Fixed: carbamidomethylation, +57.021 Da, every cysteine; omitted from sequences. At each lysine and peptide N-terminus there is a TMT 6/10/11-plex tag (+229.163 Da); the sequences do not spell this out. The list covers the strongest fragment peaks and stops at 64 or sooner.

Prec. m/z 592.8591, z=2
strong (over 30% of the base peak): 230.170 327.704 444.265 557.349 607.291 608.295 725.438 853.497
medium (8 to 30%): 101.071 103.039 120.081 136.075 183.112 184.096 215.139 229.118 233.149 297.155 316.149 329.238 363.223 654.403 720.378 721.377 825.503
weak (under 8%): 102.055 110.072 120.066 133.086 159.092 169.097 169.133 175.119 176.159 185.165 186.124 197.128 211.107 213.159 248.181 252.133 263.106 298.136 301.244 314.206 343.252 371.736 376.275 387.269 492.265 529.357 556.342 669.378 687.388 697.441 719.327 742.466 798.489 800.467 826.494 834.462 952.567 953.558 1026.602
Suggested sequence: VDLPAQVLT
ID confidence: 99%
Modified residues: only the fixed ones | Molecular formula: C51[13C]4H94N11[15N]O16 | Precursor error: +1.8 ppm | Bonds covered: 8 of 8 | Protein's organism: Equus caballus | Neutral mass: 1183.704 Da
Explained peaks: b(3) at 557.349 | b(6) at 853.497 | b(2) at 444.265 | b(5) at 725.438 | whole tag at 230.170 | imm(Q) at 101.071 | int. PAQ at 297.155 | y(2)-H2O at 215.139 | a(6) at 825.503 | b(1) at 329.238 | b(4) at 654.403 | y(2) at 233.149 | b(7) at 952.567 | a(5) at 697.441 | a(1) at 301.244 | a(3) at 529.357 | y(1)-H2O at 102.055 | y(1) at 120.066 | y(3)-H2O at 314.206

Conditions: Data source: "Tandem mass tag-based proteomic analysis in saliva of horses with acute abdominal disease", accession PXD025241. Organism: Equus caballus. The peptides come from proteins digested with trypsin. For these measurements the instrument was Q Exactive Plus.